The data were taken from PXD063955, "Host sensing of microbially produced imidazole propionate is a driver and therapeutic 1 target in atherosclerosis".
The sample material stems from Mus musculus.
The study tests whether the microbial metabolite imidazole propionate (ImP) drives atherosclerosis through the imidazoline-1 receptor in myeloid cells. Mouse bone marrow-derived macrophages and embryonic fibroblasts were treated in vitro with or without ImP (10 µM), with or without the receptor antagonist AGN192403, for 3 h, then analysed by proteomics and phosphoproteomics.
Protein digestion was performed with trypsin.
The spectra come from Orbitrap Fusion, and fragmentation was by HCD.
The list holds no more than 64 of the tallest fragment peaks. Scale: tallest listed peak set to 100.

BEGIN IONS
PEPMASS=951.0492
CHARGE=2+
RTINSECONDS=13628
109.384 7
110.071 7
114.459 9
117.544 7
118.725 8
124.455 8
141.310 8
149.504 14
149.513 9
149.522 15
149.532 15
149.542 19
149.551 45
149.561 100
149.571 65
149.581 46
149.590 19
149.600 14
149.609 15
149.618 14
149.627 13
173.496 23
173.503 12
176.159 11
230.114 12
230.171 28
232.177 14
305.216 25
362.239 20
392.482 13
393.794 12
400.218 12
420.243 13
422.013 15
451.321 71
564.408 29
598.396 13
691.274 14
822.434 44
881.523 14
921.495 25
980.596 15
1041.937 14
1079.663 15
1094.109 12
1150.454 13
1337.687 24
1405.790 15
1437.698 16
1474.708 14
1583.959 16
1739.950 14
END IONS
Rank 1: [TMTpro]-GPFTDVVTTN[Deamidated]LK[TMTpro] (0.95)
Modifications: a TMTpro tag on the N-terminus, deamidation on N10 and a TMTpro tag on K12; Formula: C74[13C]14H143N15[15N]4O26; Calculated monoisotopic mass: 1900.0803 Da; Precursor error: +1.9 ppm; Bond coverage: 6 of 11; Order not shown by the fragments: P2-D5, T8-N10
Assigned peaks: [(451.321, "y1"), (564.408, "y2"), (881.523, "y5"), (980.596, "y6"), (1079.663, "y7"), (362.239, "b1"), (822.434, "b5"), (921.495, "b6"), (1337.687, "b10"), (305.216, "tag ion")]